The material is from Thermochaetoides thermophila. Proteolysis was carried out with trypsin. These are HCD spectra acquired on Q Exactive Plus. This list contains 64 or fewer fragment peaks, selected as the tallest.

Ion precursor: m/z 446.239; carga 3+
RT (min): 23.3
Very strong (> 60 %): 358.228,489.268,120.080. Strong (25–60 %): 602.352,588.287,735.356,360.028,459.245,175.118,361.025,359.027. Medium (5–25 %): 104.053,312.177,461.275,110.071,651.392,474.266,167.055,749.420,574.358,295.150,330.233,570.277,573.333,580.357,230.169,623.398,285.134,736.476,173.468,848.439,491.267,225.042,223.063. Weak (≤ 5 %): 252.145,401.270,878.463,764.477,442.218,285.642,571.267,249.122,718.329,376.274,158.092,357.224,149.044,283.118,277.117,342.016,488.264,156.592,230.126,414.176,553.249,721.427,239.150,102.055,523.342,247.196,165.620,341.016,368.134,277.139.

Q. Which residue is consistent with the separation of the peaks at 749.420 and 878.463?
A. Gap: 129.043 | Match: glutamate (E) | Residue mass: 129.043

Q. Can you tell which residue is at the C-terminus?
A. Arginine, i.e. R.

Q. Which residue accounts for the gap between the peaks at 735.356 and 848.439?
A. Spacing 113.083 -> leucine or isoleucine (L/I), residue mass 113.084.

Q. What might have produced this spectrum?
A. (tmt)-QMLFEFHR (prob. 99%)

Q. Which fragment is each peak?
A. 175.118 -> y1+, 312.177 -> y2+, 156.592 -> y2++, 459.245 -> y3+, 230.126 -> y3++, 588.287 -> y4+, 735.356 -> y5+, 848.439 -> y6+, 358.228 -> b1+, 489.268 -> b2+, 602.352 -> b3+, 749.420 -> b4+, 878.463 -> b5+, 158.092 -> y1-NH3+, 295.150 -> y2-NH3+, 442.218 -> y3-NH3+, 570.277 -> y4-H2O+, 285.642 -> y4-H2O++, 718.329 -> y5-NH3+, 330.233 -> a1+, 461.275 -> a2+, 574.358 -> a3+, 721.427 -> a4+, 249.122 -> internal FE-CO, 277.117 -> internal FE, 285.134 -> internal FH, 414.176 -> internal EFH, 102.055 -> imm. E, 104.053 -> imm. M, 110.071 -> imm. H, 120.080 -> imm. F, 230.169 -> intact tag

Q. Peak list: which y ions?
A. y1, y2, y3, y4, y5 and y6.